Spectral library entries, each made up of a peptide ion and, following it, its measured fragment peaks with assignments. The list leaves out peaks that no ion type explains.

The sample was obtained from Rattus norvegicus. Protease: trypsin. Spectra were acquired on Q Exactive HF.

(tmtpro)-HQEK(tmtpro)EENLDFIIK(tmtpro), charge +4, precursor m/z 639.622
110.071 6 immonium H
120.081 16 immonium F
305.214 5 tag ion
414.278 2 a1
442.273 11 b1
451.320 40 y1
562.351 2 int(EK(tmtpro))
564.404 46 y2
570.332 6 b2
677.488 10 y3
699.374 7 b3
824.556 5 y4
939.582 4 y5
1103.679 1 a4
1131.676 13 b4
1232.724 3 a5
1260.719 16 b5
1278.733 3 y8-NH3
1361.766 2 a6
1389.761 21 b6
1406.791 1 y9-H2O
1475.810 5 a7
1486.783 5 b7-NH3
1503.804 37 b7
1588.892 5 a8
1598.871 2 b8-H2O
1616.888 14 b8
1713.892 5 b9-H2O
1714.891 14 b9-NH3
1731.915 100 b9
1850.987 8 a10
1860.963 1 b10-H2O
1861.957 2 b10-NH3
1878.983 13 b10
ID confidence: 0.99

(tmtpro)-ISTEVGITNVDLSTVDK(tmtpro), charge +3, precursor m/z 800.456
201.123 4 int(LS)
214.119 4 int(NV)
216.098 10 int(TN)
305.214 10 tag ion
329.146 5 int(NVD)
418.299 10 b1
430.193 9 int(TNVD)
451.320 40 y1
566.347 62 y2
606.378 4 b3
665.416 22 y3
717.411 4 b4-H2O
735.421 42 b4
766.464 21 y4
834.489 48 b5
853.495 28 y5
891.510 100 b6
966.579 7 y6
976.600 6 a7
1004.595 52 b7
1081.607 16 y7
1087.632 16 b8-H2O
1105.643 31 b8
1219.686 10 b9
1318.754 26 b10
1433.782 6 b11
ID confidence: 0.99

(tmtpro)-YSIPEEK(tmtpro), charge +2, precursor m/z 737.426
227.102 1 int(PE)
305.214 11 tag ion
440.282 9 a1
451.319 14 y1
468.277 20 b1
527.315 3 a2
537.299 6 b2-H2O
555.309 40 b2
580.361 11 y2
640.398 16 a3
650.384 12 b3-H2O
668.393 39 b3
709.404 3 y3
728.423 2 precursor-H2O²⁺
788.448 3 y4-H2O
806.457 100 y4
894.488 6 b5
919.541 7 y5
1006.573 12 y6
1023.529 7 b6
1473.845 86 precursor
ID confidence: 0.99